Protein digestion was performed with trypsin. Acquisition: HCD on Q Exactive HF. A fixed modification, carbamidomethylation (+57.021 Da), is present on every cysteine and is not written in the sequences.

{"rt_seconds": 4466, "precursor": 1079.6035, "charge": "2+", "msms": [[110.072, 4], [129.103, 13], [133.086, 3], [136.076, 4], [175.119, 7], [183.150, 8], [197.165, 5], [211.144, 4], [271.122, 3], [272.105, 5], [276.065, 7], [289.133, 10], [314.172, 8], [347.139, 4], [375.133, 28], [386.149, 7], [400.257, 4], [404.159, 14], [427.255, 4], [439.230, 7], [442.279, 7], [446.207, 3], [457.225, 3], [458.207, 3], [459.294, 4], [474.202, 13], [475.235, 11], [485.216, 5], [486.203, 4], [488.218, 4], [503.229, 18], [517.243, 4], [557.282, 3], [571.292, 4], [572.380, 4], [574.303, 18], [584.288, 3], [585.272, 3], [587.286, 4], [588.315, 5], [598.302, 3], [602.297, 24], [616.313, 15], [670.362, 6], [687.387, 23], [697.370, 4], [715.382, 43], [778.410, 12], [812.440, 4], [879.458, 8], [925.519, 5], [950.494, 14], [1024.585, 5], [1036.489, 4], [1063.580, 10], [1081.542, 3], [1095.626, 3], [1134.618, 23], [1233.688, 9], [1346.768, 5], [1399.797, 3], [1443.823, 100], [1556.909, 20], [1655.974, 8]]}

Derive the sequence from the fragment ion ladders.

The neutral mass is 2157.192 Da for the 2+ precursor at m/z 1079.6035.

The y-ion series, read from the C-terminus, with a start of 19.018 (water plus a proton):
y1 175.119: +156.101 = R
y3 439.230: +264.111 = a gap that fits T + Y (order open)
y? 778.410: +339.180 = residues not identified by this step
y? 879.458: +101.048 = T
y? 950.494: +71.036 = A
y? 1063.580: +113.086 = L/I
y? 1134.618: +71.038 = A
y? 1233.688: +99.070 = V
y? 1346.768: +113.080 = L/I
y? 1443.823: +97.055 = P
y? 1556.909: +113.086 = L/I
y? 1655.974: +99.065 = V
Spacing between the final y ion and MH+: 502.23 = residues not identified by this step

With a proton (1.007) as the starting point, the b ladder from the N-terminus reads:
b2 289.133: +288.126 = a gap that fits C(+57.02) + K (order open)
b3 404.159: +115.026 = D
b4 503.229: +99.070 = V
b5 602.297: +99.068 = V
b6 715.382: +113.085 = L/I
b7 812.440: +97.058 = P
b8 925.519: +113.079 = L/I
b9 1024.585: +99.066 = V
b10 1095.626: +71.041 = A

Sequence with mass gaps: {288.126}DVVLPLVALAT{339.180}{264.111}R. L stands for leucine or isoleucine, which have the same mass.

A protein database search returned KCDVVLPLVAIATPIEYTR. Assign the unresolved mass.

288.126 Da is KC[Carbamidomethyl], whose residues add up to 288.126.
339.180 Da is PIE, whose residues add up to 339.179.
264.111 Da is YT, whose residues add up to 264.111.
The whole peptide comes to 2157.187 Da, against 2157.192 measured.

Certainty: 99%
Interpreted peaks:
136.076  immonium Y
175.119  y1
183.150  int LP-28
211.144  int LP
271.122  b2-18
272.105  b2-17
276.065  int CD
289.133  b2
314.172  int DVV
375.133  int CDV
386.149  b3-18
404.159  b3
427.255  int DVVL
439.230  y3
474.202  int CDVV
475.235  a4
485.216  b4-18
486.203  b4-17
503.229  b4
574.303  a5
584.288  b5-18
585.272  b5-17
602.297  b5
687.387  a6
697.370  b6-18
715.382  b6
778.410  y6
812.440  b7
879.458  y7
925.519  b8
950.494  y8
1024.585  b9
1063.580  y9
1095.626  b10
1134.618  y10
1233.688  y11
1346.768  y12
1443.823  y13
1556.909  y14
1655.974  y15